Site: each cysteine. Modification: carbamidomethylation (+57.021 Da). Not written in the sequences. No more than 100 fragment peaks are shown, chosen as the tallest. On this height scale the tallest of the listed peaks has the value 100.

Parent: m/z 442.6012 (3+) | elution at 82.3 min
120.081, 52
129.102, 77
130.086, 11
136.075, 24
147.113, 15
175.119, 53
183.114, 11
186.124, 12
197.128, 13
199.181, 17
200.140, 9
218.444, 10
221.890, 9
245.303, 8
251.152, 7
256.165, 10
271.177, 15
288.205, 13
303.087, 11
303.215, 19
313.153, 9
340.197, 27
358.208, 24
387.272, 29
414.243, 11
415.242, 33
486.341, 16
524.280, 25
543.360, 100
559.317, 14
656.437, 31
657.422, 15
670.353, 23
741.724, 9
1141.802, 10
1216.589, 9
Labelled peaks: 175.12 -> y1 +R; 288.21 -> y2 +L; 387.27 -> y3 +V; 486.34 -> y4 +V; 543.36 -> y5 +G; 656.44 -> y6 +I; 186.12 -> b2 +KG; 358.21 -> b4 +AT; 670.35 -> b7 +PSQ; 271.18 -> y2-NH3; 340.20 -> b4-H2O; 524.28 -> b6-H2O; 256.17 -> int. GVV; 313.15 -> int. PSQ
Candidate peptides: {"KGATPSQIGVVLR": "confident"}
Elemental formula: C58H104N18O17
Intensity explained: 50%
Bonds covered: 8 of 12
Taxon: Aspergillus fumigatus
Neutral mass: 1324.782 Da
Order not fixed by the main ion series: K1-G2, A3-T4, P5-Q7

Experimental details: The sample was prepared from Aspergillus fumigatus CEA10. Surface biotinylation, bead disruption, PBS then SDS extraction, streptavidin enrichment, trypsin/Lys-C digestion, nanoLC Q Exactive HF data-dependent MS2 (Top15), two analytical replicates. Recorded for this sample: strain: CEA10; extract: SDS buffer extract. The proteins were cleaved with trypsin. The instrument used was Q Exactive HF.